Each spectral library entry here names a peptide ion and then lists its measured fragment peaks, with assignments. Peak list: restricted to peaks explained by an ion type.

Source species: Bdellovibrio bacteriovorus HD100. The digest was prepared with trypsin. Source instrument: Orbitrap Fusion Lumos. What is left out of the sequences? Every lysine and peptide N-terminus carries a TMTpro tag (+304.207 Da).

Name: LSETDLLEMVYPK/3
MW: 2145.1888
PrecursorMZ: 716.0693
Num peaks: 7
451.3222 293 y1
548.3714 999 y2
634.3728 203 b3
711.4350 290 y3
850.4470 780 b5
963.5352 659 b6
1205.6536 317 b8
P(correct): 99%